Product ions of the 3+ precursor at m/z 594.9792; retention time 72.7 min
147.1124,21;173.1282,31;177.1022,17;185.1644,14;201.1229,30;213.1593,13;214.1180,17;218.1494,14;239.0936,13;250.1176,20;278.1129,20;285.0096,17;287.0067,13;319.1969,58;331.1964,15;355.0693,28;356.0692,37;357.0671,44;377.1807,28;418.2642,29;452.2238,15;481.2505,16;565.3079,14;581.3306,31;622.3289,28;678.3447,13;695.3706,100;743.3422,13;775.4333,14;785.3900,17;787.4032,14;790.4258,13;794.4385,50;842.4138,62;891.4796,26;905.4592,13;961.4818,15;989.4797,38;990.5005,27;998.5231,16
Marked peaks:
147.1124  y1
201.1229  y2-NH3
214.1180  internal-VN
218.1494  y2
250.1176  internal-NY-CO
278.1129  internal-NY
319.1969  y3
377.1807  internal-VNY
418.2642  y4
452.2238  b5
565.3079  b6
581.3306  y5
622.3289  b7
678.3447  y6-NH3
695.3706  y6
785.3900  b8
794.4385  y7
842.4138  b9
961.4818  a10
989.4797  b10
998.5231  y9
Possible identities:
#1 VAGHSLGYGFVNYVTAK (prob. 0.99)
Modifications: none
Chemical formula: C83H123N21O23
Monoisotopic mass: 1781.9101 Da
Error: +3.2 ppm
Explained intensity: 63%
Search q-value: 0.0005
Neutral mass: 1781.916 Da
Residues the ladder does not order: V1-S5

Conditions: The sample originates from Rattus norvegicus. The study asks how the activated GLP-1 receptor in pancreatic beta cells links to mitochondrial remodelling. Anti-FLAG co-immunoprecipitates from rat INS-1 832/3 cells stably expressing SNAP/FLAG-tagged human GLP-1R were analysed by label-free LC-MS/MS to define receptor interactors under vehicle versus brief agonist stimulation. Recorded for this sample: material: beta cell line (insulinoma cells); extract: anti-FLAG co-immunoprecipitate, on-bead tryptic digest. Proteins were cut into peptides with trypsin. Which instrument and fragmentation? Q Exactive and HCD.